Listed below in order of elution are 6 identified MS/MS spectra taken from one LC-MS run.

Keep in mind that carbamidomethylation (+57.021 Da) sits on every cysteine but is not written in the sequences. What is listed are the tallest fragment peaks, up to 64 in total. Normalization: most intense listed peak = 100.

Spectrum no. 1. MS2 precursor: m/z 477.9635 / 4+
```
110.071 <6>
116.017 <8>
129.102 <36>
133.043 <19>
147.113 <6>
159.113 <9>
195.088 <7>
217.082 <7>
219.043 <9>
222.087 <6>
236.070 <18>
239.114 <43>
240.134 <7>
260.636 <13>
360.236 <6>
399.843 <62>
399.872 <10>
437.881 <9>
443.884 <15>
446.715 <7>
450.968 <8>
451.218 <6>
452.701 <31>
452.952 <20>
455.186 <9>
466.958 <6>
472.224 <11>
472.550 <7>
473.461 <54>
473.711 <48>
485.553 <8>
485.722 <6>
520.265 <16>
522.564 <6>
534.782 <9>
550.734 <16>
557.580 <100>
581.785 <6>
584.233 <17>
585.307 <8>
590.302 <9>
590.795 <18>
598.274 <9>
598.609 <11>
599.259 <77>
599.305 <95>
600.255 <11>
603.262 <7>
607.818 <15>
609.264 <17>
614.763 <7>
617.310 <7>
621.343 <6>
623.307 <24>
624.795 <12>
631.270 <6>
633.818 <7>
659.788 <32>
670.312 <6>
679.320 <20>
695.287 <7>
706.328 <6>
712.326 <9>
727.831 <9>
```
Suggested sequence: THSEEKPFSCGECGRK (confidence 99%)
Precursor mass error: -0.3 ppm; Cleavages seen: 10 of 15
Assigned peaks: imm. H (110.071); y1-H2O (129.102); imm. C(cam) (133.043); y1 (147.113); internal SE (217.082); b2 (239.114); y4²⁺ (260.636); y3 (360.236); y10³⁺ (399.843); y15⁴⁺ (452.701); y15⁴⁺ iso1 (452.952); b4 (455.186); p-H2O⁴⁺ (473.461); p-NH3⁴⁺ (473.711); y12³⁺ (485.553); y4 (520.265); y9²⁺ (550.734); y14³⁺ (557.580); b5 (584.233); y10²⁺ (599.259); y15³⁺ (603.262); b12²⁺ (695.287); y6 (706.328); b6 (712.326); y12²⁺ (727.831)

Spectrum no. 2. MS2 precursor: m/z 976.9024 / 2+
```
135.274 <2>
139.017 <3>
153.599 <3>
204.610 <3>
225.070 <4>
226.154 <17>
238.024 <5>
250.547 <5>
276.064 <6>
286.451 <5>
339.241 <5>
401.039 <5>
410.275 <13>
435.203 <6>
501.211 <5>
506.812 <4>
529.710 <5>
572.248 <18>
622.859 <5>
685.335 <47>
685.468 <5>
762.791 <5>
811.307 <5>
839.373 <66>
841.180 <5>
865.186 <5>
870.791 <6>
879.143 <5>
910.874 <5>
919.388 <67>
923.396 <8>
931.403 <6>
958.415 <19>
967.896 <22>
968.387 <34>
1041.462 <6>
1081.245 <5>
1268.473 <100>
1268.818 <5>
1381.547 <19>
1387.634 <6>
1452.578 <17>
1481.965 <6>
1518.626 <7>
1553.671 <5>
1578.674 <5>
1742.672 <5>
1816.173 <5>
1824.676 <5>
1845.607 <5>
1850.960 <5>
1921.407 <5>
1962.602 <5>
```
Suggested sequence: DCPKALPCAESCECQK (confidence 90%)
Precursor mass error: +0.3 ppm; Cleavages seen: 7 of 15
Assigned peaks: internal PK (226.154); b2 (276.064); internal PKAL (410.275); y3 (435.203); b4 (501.211); b5 (572.248); b6 (685.335); y6 (811.307); y14²⁺ (839.373); y15-NH3²⁺ (910.874); y15²⁺ (919.388); p-H2O²⁺ (967.896); p-NH3²⁺ (968.387); y10 (1268.473); y11 (1381.547); y12 (1452.578); b13 (1518.626)

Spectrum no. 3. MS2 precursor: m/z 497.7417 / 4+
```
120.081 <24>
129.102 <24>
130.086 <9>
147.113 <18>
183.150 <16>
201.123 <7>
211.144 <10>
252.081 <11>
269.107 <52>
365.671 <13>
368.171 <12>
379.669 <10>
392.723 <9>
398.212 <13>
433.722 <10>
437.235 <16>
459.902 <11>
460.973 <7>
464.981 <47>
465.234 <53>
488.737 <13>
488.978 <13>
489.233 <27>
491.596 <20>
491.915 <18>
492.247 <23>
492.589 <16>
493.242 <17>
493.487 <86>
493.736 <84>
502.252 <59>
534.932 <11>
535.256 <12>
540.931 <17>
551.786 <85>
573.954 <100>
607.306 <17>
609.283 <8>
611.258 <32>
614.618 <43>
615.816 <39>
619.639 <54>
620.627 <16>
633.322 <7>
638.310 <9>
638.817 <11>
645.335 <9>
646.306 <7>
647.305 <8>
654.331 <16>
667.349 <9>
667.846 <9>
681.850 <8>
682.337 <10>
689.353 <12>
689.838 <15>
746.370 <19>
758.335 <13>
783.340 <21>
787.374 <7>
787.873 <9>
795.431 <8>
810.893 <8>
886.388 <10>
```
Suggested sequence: MHVENFQVHRYEGVDK (confidence 99%)
Precursor mass error: +0.3 ppm; Cleavages seen: 10 of 15
Assigned peaks: imm. F (120.081); y1-H2O (129.102); y1-NH3 (130.086); y1 (147.113); b2 (269.107); b3 (368.171); b6²⁺ (379.669); y7²⁺ (433.722); y11³⁺ (459.902); y15⁴⁺ (464.981); y15⁴⁺ iso1 (465.234); p-H2O⁴⁺ (493.242); p-NH3⁴⁺ (493.487); y8-NH3²⁺ (493.736); y8²⁺ (502.252); y13³⁺ (540.931); y9²⁺ (551.786); y14³⁺ (573.954); y10-NH3²⁺ (607.306); b5 (611.258); b15³⁺ (614.618); y10²⁺ (615.816); y15³⁺ (619.639); y11²⁺ (689.353); y12²⁺ (746.370); b6 (758.335); y13²⁺ (810.893); b7 (886.388)

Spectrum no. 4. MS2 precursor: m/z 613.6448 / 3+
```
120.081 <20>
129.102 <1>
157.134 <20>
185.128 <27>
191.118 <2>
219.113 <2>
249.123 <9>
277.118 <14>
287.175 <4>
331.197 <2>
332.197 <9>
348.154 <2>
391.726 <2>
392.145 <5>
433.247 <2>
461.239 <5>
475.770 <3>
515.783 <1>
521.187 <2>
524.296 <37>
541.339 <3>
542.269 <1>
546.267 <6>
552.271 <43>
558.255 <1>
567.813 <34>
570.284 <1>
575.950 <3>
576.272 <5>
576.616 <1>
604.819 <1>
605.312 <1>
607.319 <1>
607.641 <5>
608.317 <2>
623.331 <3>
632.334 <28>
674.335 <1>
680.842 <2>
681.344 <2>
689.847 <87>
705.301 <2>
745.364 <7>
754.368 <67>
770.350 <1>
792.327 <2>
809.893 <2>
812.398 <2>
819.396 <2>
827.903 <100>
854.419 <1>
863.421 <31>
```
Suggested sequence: LAFEDESPPAPARWPR (confidence 99%)
Precursor mass error: +0.8 ppm; Cleavages seen: 9 of 15
Assigned peaks: imm. F (120.081); a2 (157.134); b2 (185.128); internal AF-CO (191.118); internal AF (219.113); internal FE-CO (249.123); internal FE (277.118); b3 (332.197); internal AFE (348.154); y6²⁺ (391.726); internal FED (392.145); a4 (433.247); b4 (461.239); y8²⁺ (475.770); y9-NH3²⁺ (515.783); internal FEDE (521.187); y9²⁺ (524.296); y14³⁺ (552.271); b5-H2O (558.255); y10²⁺ (567.813); y15³⁺ (575.950); b5 (576.272); p-H2O³⁺ (607.641); y11-H2O²⁺ (623.331); y11²⁺ (632.334); y12-H2O²⁺ (680.842); y12-H2O²⁺ iso1 (681.344); y12²⁺ (689.847); y13-H2O²⁺ (745.364); y13²⁺ (754.368); y14-NH3²⁺ (819.396); y14²⁺ (827.903); y15-H2O²⁺ (854.419); y15²⁺ (863.421)

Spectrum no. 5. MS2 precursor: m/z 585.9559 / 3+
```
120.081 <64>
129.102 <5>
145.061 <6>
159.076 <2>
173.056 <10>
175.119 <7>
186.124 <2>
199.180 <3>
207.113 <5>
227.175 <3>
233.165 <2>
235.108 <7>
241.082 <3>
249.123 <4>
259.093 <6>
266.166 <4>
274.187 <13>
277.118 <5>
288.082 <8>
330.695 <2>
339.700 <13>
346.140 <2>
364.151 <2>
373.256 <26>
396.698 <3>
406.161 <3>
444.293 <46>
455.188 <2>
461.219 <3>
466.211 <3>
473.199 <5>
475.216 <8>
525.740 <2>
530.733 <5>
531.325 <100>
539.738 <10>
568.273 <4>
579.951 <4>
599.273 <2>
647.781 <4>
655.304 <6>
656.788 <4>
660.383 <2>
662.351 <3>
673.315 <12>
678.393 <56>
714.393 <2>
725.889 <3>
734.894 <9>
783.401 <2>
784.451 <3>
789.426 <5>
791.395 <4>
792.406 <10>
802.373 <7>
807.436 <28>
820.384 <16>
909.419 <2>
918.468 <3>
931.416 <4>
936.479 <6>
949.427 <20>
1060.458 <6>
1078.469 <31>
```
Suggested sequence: DGDGKISFEEFSAVVR (confidence 99%)
Precursor mass error: -0.9 ppm; Cleavages seen: 12 of 15
Assigned peaks: imm. F (120.081); a2 (145.061); internal SA (159.076); b2 (173.056); y1 (175.119); internal GK (186.124); internal SF-CO (207.113); internal SF (235.108); internal EE-H2O (241.082); internal FE-CO (249.123); internal EE (259.093); y5²⁺ (266.166); y2 (274.187); internal FE (277.118); b3 (288.082); y6-H2O²⁺ (330.695); y6²⁺ (339.700); internal SFE-H2O (346.140); internal SFE (364.151); y3 (373.256); internal FEE (406.161); y4 (444.293); b5-H2O (455.188); b9-H2O²⁺ (466.211); b5 (473.199); b9²⁺ (475.216); b10-H2O²⁺ (530.733); y5 (531.325); b10²⁺ (539.738); b6-H2O (568.273); p-H2O³⁺ (579.951); b12-H2O²⁺ (647.781); b7-H2O (655.304); b12²⁺ (656.788); y6-H2O (660.383); b7 (673.315); y6 (678.393); y13-H2O²⁺ (725.889); y13²⁺ (734.894); y14-H2O²⁺ (783.401); y7-H2O (789.426); y14²⁺ (792.406); b8-H2O (802.373); y7 (807.436); b8 (820.384); y8-H2O (918.468); b9-H2O (931.416); y8 (936.479); b9 (949.427); b10-H2O (1060.458); b10 (1078.469)

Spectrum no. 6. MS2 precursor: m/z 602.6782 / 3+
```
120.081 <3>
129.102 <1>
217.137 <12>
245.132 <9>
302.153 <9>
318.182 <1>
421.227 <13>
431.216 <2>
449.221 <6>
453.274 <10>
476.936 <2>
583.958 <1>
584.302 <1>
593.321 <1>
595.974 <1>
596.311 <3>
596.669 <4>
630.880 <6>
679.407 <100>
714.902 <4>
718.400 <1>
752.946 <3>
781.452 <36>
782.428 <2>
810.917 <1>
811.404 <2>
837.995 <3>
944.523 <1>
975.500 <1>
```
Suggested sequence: MLGFPPGRPQLPVQLR (confidence 90%)
Precursor mass error: -0.4 ppm; Cleavages seen: 5 of 15
Assigned peaks: imm. F (120.081); a2 (217.137); b2 (245.132); b3 (302.153); internal LGF (318.182); a4 (421.227); b4-H2O (431.216); b4 (449.221); p-H2O³⁺ (596.669); y11²⁺ (630.880); y12²⁺ (679.407); y13²⁺ (752.946); y14²⁺ (781.452); y15²⁺ (837.995)

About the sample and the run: Sample details: run type: standard. Fragmentation = HCD. The sample consists of synthetic peptides.